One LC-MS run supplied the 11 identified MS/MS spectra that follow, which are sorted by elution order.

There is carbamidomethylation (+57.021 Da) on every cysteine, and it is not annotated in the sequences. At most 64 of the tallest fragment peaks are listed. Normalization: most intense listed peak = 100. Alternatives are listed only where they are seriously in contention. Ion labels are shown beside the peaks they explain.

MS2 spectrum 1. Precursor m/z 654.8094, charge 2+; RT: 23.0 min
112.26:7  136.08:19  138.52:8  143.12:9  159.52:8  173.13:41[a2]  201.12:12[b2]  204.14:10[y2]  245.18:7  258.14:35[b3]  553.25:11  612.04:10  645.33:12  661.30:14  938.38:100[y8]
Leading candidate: SLGISQEM(ox)DQGK
Posterior probability: 90%
Bonds covered: 4 of 11; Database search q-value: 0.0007

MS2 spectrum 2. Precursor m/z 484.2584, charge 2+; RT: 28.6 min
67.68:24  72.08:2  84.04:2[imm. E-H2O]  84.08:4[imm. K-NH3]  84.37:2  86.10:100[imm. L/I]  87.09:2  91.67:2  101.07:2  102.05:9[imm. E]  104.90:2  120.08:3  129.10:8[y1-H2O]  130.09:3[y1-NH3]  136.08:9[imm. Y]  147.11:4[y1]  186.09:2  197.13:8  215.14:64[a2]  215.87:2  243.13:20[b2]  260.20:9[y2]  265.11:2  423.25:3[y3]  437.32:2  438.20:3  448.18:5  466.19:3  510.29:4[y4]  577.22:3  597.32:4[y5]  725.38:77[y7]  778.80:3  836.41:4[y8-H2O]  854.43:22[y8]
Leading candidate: LEGASSYIK
Posterior probability: 99%
Bonds covered: 7 of 8; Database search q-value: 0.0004

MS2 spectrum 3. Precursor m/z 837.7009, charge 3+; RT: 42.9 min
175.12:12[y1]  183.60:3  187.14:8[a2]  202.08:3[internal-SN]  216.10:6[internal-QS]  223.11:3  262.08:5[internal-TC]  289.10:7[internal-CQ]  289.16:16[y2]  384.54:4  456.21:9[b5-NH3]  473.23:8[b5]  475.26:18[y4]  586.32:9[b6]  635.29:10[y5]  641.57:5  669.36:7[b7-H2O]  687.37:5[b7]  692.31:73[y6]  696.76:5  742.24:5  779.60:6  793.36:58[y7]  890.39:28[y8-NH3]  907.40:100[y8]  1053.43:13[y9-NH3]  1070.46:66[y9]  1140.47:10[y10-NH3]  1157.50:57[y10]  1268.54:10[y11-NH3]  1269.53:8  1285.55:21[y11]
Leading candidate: ITGSNLTYDTCQSYNTGCSVNR
Posterior probability: 99%
Bonds covered: 13 of 21; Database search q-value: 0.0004

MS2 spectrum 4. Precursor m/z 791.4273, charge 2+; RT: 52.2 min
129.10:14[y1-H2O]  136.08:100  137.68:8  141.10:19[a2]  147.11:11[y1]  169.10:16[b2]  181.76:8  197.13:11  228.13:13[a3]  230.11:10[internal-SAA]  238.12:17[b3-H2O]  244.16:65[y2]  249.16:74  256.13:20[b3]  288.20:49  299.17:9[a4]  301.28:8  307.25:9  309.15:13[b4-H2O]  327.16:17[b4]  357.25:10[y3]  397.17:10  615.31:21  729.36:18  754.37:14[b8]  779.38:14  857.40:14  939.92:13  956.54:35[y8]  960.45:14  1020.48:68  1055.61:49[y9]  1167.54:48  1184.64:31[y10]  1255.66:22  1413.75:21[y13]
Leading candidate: APSAAEVQQTIELPK
Posterior probability: 99%
Bonds covered: 10 of 14; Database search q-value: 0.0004

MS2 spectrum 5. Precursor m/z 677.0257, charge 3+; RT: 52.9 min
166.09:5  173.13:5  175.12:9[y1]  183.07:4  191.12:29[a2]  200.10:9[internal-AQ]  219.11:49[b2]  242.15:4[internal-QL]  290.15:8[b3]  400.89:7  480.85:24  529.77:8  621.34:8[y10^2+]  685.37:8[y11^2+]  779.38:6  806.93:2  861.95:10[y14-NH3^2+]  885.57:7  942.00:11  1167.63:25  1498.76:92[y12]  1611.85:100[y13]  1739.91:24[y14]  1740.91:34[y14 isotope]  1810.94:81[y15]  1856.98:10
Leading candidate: FAAQLEQLQENIAQNRR
Posterior probability: 90%
Bonds covered: 7 of 16; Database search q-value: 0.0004

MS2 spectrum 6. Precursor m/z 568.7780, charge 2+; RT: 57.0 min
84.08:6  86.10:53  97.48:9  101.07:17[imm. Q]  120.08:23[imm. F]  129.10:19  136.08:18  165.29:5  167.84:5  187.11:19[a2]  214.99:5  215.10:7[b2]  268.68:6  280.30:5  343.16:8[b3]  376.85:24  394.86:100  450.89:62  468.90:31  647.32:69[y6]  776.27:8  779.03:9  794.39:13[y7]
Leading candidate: DVQFPGFNGR
Posterior probability: 90%
Bonds covered: 3 of 9; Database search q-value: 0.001

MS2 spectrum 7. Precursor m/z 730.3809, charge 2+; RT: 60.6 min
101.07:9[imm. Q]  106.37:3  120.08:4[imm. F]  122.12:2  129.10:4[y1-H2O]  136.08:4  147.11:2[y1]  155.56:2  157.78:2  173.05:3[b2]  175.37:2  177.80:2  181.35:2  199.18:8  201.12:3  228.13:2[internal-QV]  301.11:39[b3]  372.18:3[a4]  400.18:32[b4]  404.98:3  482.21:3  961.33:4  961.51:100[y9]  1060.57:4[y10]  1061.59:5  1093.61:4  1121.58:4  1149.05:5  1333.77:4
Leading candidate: DGQVVPGLNFAQSK
Posterior probability: 90%
Bonds covered: 5 of 13; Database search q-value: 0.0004

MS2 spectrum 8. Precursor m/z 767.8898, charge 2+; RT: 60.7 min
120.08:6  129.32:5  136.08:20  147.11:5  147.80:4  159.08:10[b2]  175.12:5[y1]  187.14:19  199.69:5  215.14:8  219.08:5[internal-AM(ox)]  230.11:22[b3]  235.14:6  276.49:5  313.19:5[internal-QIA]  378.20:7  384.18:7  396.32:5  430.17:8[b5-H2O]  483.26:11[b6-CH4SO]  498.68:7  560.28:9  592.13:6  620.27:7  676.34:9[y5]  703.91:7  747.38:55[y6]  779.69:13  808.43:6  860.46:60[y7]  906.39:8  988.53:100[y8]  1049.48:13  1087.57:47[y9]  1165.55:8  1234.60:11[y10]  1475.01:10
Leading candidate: TGAAM(ox)VQIACDLLR
Posterior probability: 99%
Bonds covered: 9 of 13; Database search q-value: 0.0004

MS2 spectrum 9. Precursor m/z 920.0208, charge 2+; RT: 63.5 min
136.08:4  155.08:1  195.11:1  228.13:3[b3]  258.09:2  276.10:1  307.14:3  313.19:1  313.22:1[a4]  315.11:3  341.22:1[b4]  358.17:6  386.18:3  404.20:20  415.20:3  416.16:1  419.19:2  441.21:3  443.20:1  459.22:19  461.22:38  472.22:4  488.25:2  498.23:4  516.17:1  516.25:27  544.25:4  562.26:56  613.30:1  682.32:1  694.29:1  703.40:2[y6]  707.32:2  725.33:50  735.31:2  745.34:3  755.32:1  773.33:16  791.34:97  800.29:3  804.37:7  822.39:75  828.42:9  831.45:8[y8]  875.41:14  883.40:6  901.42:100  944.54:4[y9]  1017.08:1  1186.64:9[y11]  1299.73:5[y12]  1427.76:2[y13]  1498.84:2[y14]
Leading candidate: VAGLAQINQIGATQIVDK
Posterior probability: 90%
Bonds covered: 8 of 17; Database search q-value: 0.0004

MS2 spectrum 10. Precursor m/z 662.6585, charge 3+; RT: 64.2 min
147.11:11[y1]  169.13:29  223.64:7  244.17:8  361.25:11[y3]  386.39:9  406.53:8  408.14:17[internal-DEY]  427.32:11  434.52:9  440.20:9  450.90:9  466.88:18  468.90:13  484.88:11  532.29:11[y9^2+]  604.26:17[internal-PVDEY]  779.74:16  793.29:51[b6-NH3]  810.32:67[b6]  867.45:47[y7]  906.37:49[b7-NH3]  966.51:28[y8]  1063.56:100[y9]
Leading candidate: QEHDWNIPVDEYVLTK
Posterior probability: 90%
Bonds covered: 6 of 15; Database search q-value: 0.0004

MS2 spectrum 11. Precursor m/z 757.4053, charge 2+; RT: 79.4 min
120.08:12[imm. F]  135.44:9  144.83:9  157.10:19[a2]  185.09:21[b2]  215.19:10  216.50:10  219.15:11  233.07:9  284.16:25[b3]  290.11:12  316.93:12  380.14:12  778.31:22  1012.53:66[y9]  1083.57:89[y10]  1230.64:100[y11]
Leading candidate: SPVFAGFLLNSAYK
Posterior probability: 90%
Bonds covered: 4 of 13; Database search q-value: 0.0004

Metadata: The specimen is from Paramecium tetraurelia. Proteins were subjected to digestion with trypsin. Note that the instrument was timsTOF Pro 2.